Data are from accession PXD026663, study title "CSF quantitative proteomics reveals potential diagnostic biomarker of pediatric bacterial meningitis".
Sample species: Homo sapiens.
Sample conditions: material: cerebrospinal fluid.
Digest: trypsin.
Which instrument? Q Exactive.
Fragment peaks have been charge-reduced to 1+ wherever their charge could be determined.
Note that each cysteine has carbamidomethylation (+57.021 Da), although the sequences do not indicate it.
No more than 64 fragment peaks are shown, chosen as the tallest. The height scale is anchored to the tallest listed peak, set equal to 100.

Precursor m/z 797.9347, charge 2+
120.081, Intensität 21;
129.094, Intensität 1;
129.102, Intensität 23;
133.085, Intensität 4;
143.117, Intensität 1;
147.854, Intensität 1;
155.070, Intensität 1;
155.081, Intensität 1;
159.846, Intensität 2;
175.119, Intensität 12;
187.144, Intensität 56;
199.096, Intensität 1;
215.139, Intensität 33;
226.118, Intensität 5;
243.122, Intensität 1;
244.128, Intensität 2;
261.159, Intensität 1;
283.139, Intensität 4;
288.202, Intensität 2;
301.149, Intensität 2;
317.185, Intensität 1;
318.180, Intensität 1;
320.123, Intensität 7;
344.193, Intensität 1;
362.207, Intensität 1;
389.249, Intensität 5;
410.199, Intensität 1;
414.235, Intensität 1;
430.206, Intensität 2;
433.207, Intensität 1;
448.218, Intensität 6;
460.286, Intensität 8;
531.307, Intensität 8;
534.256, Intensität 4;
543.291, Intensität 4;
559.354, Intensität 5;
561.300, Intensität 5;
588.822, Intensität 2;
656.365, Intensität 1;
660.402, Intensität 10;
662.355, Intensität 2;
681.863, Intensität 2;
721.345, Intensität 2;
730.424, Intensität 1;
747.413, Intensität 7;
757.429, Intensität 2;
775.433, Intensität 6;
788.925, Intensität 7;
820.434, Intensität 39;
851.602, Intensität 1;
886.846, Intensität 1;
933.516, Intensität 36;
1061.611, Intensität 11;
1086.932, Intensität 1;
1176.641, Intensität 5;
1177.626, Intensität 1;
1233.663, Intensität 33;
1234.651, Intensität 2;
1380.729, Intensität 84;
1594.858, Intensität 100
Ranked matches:
* TLFGDKLCTVATLR (0.99)
Modifications: only the fixed ones
Chemical formula: C70H119N19O21S
Monoisotopic mass: 1593.8549 Da
Precursor error: -0.0 ppm
Explained intensity: 88%
Backbone bonds with an ion: 13 of 13
From protein: Albumin (ALB, P02768)
Measured neutral mass: 1593.855 Da
Termini: one end was not made by the enzyme
Peak annotations: 1594.858: prec+, 1380.729: y(12)+, 187.144: a(2)+, 820.434: y(7)+, 933.516: y(8)+, 215.139: b(2)+, 1233.663: y(11)+, 120.081: F immonium, 175.119: y(1)+, 1061.611: y(9)+, 660.402: y(6)+, 460.286: y(4)+, 531.307: y(9)++, 747.413: y(13)++, 320.123: internal FGD, 788.925: prec-H2O++, 448.218: internal FGDK, 775.433: b(7)+, 1176.641: y(10)+, 389.249: y(3)+, 559.354: y(5)+, 534.256: b(5)+, 757.429: b(7)-H2O+, 588.822: y(10)++, 288.202: y(2)+, 244.128: internal DK, 662.355: b(6)+, 301.149: internal GDK, 681.863: y(12)-H2O++, 414.235: internal GDKL, 362.207: b(3)+, 344.193: b(3)-H2O+, 433.207: internal LFGD, 261.159: internal LF, 318.180: internal LFG